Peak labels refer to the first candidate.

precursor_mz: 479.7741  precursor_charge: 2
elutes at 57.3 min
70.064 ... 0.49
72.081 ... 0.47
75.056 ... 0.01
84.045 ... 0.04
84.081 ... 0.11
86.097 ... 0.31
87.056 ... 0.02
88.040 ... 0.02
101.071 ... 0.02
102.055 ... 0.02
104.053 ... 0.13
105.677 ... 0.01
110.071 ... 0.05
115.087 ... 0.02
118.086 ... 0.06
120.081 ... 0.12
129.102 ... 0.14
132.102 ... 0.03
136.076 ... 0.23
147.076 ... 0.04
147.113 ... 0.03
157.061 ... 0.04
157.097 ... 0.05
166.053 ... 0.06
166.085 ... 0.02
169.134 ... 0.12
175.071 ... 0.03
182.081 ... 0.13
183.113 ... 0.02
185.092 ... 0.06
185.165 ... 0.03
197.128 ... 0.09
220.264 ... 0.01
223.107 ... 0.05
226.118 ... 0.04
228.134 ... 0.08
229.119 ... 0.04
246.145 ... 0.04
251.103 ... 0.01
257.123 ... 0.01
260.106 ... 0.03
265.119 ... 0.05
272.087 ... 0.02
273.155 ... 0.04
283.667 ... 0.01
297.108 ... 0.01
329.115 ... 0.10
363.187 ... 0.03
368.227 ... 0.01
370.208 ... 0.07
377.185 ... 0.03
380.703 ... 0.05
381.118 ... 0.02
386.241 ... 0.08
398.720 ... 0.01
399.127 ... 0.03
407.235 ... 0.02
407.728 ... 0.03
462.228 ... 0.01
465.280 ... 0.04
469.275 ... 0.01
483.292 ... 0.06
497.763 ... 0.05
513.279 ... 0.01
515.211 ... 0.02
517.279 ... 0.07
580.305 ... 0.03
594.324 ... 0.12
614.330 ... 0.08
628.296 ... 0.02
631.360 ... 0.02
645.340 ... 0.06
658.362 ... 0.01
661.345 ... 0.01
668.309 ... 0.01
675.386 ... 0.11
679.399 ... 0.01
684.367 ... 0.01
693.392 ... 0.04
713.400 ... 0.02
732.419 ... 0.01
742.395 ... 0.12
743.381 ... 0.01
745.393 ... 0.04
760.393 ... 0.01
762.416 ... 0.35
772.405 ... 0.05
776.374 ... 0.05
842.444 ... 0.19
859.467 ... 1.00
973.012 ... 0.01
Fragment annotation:
m/z 118.086: y1
m/z 246.145: y2
m/z 377.185: y3
m/z 675.386: y6
m/z 762.416: y7
m/z 859.467: y8
m/z 197.128: b2
m/z 469.275: b5
m/z 713.400: b7
m/z 228.134: y2-H2O
m/z 229.119: y2-NH3
m/z 658.362: y6-NH3
m/z 745.393: y7-NH3
m/z 842.444: y8-NH3
m/z 169.134: a2
m/z 157.097: internal PS-CO
m/z 185.092: internal PS
m/z 260.106: internal MQ
m/z 273.155: internal SGK
m/z 370.208: internal PSGK
m/z 386.241: internal SGKI
m/z 483.292: internal PSGKI
m/z 614.330: internal PSGKIM
m/z 70.064: imm(P)
m/z 72.081: imm(V)
m/z 84.045: imm(Q-NH3)
m/z 84.081: imm(K-NH3)
m/z 86.097: imm(L/I)
m/z 101.071: imm(Q)
m/z 104.053: imm(M)
Putative peptide: VPSGKIMQV [0.99]
Chemical formula: C42H75N11O12S | Monoisotopic mass: 957.5317 Da | Mass error: +2.0 ppm | Intensity explained: 64% | Bond coverage: 7 of 8 | Protein match: Acid ceramidase (ASAH1, Q13510) | Location: 88-96 | Species: Homo sapiens

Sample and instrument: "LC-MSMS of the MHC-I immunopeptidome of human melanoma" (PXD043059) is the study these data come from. Sample source (organism): Homo sapiens. The sample: extract: MHC class I immunoprecipitated peptides. No protease digestion was performed before the peptides were measured. Data acquired on orbitrap.